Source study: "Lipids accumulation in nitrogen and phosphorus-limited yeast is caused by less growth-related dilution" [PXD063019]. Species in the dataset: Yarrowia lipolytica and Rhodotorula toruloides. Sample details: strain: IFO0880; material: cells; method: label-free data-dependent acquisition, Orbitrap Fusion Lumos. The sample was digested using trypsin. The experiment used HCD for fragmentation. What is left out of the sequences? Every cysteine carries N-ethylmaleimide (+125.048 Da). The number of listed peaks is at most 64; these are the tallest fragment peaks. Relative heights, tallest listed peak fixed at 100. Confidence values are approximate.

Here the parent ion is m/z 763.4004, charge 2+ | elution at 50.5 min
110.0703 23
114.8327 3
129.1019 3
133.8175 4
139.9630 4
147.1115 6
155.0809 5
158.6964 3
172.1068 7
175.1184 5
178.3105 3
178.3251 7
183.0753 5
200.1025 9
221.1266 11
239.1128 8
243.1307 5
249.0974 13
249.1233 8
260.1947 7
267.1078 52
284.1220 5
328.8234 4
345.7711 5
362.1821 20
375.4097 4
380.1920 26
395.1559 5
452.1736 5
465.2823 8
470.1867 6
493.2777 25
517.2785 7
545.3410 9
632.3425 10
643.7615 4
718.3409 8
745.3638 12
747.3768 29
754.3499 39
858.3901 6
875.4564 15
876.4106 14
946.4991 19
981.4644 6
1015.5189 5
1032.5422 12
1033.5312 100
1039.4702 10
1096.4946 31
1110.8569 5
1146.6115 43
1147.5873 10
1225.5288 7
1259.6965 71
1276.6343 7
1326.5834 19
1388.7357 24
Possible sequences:
#1 HELISAQSDLSGLR	confident
Modified residues: none
Elemental formula: C64H108N20O23
Precursor error: -2.2 ppm
Intensity explained: 57%
Backbone bonds with an ion: 8 of 13
Interpreted peaks: Imm-H 110.07 | y1 175.12 | a2 239.11 | b2-H2O 249.10 | b2 267.11 | b3-H2O 362.18 | b3 380.19 | a4 465.28 | b4 493.28 | y5 545.34 | y8 875.46 | y9 946.50 | b9 981.46 | y10-H2O 1015.52 | y10 1033.53 | y11 1146.61 | y12 1259.70 | y13 1388.74
Likely also present: QATEGYEDGWELK (2+), giving y1 147.11 | b2 200.10 | y2 260.19 | y5 632.34 | y7 876.41 | y8 1039.47 | y9 1096.49 | y11 1326.58